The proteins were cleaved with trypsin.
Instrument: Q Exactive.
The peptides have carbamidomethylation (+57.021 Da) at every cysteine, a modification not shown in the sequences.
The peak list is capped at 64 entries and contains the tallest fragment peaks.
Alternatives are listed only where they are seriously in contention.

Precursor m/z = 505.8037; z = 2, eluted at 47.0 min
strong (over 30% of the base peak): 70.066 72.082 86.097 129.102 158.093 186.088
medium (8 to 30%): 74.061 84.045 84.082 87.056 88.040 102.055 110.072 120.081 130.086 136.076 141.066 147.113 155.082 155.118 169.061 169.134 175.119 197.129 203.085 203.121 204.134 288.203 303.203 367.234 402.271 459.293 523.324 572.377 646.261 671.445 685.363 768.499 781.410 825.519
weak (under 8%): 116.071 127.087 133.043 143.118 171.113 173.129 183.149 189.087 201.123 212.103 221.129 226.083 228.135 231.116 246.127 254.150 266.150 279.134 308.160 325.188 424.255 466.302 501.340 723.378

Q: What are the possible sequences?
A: NAGPVAVVVGK
Estimated confidence: very strong, 99%
Could also be: none

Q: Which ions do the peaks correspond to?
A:
* 70.066 = Imm-P
* 72.082 = Imm-V
* 84.082 = Imm-K-NH3
* 87.056 = a1
* 129.102 = y1-H2O
* 130.086 = y1-NH3
* 147.113 = y1
* 158.093 = a2
* 169.061 = b2-NH3
* 186.088 = b2
* 204.134 = y2
* 226.083 = b3-NH3
* 254.150 = int. GPV
* 303.203 = y3
* 325.188 = int. AGPV
* 367.234 = int. PVAV
* 402.271 = y4
* 466.302 = int. PVAVV
* 501.340 = y5
* 572.377 = y6
* 671.445 = y7
* 768.499 = y8
* 825.519 = y9

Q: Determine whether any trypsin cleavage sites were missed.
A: No site was missed.

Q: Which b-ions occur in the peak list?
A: b2.

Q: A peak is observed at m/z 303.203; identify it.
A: The ion observed at m/z 303.203 is y3. It represents the last 3 residues (VGK), charge 1+.